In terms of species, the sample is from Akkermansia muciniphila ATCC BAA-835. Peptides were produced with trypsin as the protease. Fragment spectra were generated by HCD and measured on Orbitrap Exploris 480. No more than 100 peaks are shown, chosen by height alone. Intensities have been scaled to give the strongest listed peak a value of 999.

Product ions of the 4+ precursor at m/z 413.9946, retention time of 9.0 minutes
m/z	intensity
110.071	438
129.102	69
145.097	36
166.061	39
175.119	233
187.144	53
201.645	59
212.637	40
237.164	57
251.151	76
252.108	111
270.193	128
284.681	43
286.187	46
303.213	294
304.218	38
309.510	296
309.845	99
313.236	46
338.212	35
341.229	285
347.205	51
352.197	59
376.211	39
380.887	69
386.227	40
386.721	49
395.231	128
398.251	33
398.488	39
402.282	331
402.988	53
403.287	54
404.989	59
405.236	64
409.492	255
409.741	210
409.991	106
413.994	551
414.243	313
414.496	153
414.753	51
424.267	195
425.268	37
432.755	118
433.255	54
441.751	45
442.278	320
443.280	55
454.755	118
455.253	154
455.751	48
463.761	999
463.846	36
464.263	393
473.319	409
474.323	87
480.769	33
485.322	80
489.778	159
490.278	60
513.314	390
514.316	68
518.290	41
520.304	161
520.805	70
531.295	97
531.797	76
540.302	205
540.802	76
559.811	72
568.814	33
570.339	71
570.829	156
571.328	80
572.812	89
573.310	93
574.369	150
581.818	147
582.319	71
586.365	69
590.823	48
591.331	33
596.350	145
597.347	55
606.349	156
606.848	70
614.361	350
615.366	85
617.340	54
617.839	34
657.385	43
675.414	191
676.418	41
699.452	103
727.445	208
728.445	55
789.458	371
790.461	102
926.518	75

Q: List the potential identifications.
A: RLATATIHNTTAVKR, probability 99%

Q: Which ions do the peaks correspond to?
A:
imm H 110.071
y1 175.119
y3++ 201.645
b4-H2O++ 212.637
y4++ 237.164
internal IH 251.151
internal HN 252.108
b2 270.193
y2-NH3 286.187
y2 303.213
y2 iso1 304.218
y8+++ 309.510
y8+++ iso1 309.845
a3 313.236
y6++ 338.212
b3 341.229
y9+++ 347.205
internal TIH 352.197
y10+++ 380.887
y7-H2O++ 386.227
y7-NH3++ 386.721
y7++ 395.231
y3 402.282
y3 iso1 403.287
parent-H2O++++ 409.492
parent-NH3++++ 409.741
parent-NH3++++ iso1 409.991
parent++++ 413.994
parent++++ iso1 414.243
parent++++ iso2 414.496
b4-H2O 424.267
b4-H2O iso1 425.268
b8++ 432.755
b8++ iso1 433.255
b4 442.278
b4 iso1 443.280
y8-H2O++ 454.755
y8-NH3++ 455.253
y8-NH3++ iso1 455.751
y8++ 463.761
y8++ iso1 464.263
y4 473.319
y4 iso1 474.323
b9-H2O++ 480.769
a5 485.322
b9++ 489.778
b9++ iso1 490.278
b5 513.314
b5 iso1 514.316
y9++ 520.304
y9++ iso1 520.805
b10-H2O++ 531.295
b10-H2O++ iso1 531.797
b10++ 540.302
b10++ iso1 540.802
y10++ 570.829
y10++ iso1 571.328
y5 574.369
b11-H2O++ 581.818
b11-H2O++ iso1 582.319
a6 586.365
b11++ 590.823
b6-H2O 596.350
y11++ 606.349
y11++ iso1 606.848
b6 614.361
b6 iso1 615.366
b12-H2O++ 617.340
b12-H2O++ iso1 617.839
y6 675.414
y6 iso1 676.418
a7 699.452
b7 727.445
b7 iso1 728.445
y7 789.458
y7 iso1 790.461
y8 926.518

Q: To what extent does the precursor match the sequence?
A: Theoretical m/z = 413.9943, thus error = +0.7 ppm.

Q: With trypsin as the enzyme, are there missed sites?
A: 2 missed: after R1 and K14.